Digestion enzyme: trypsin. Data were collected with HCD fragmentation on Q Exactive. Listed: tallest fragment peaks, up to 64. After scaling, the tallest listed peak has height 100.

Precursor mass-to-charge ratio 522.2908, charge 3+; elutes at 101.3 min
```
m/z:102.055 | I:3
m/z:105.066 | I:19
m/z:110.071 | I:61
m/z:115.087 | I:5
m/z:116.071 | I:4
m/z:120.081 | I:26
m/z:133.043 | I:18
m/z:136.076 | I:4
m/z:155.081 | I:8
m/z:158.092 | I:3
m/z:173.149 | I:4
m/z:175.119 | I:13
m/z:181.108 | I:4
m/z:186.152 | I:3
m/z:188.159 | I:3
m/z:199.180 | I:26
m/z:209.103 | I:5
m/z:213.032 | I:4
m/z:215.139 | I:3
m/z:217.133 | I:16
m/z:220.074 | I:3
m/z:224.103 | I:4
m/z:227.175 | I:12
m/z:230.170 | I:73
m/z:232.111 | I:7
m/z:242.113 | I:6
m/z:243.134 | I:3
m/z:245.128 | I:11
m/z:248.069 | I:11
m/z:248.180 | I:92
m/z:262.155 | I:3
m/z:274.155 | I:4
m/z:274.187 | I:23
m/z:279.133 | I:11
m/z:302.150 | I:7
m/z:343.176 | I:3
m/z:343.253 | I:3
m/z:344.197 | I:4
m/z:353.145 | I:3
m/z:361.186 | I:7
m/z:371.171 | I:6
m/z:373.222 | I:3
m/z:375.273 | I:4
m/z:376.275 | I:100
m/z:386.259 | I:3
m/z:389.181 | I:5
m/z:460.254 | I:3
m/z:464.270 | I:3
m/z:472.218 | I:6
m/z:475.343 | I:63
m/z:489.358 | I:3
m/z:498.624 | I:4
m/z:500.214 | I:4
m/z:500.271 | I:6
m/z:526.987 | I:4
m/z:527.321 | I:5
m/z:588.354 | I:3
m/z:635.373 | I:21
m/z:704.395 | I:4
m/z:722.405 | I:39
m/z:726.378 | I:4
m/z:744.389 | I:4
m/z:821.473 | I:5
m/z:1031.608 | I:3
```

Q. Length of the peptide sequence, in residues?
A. Length: 12 residues.

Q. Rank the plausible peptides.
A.
  ILESGPFVSC(cam)VK(tmt) - 0.99

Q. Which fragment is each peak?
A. 102.06: E immonium, 120.08: F immonium, 133.04: C(cam) immonium, 199.18: a2, 224.10: internal-SGP-H2O, 227.18: b2, 230.17: cleaved tag, 242.11: internal-SGP, 302.15: internal-GPF, 344.20: internal-PFV, 376.28: y1, 389.18: internal-SGPF, 475.34: y2, 500.27: b5, 635.37: y3, 704.40: y4-H2O, 722.41: y4, 744.39: b7, 821.47: y5

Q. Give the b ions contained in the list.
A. b2, b5 and b7.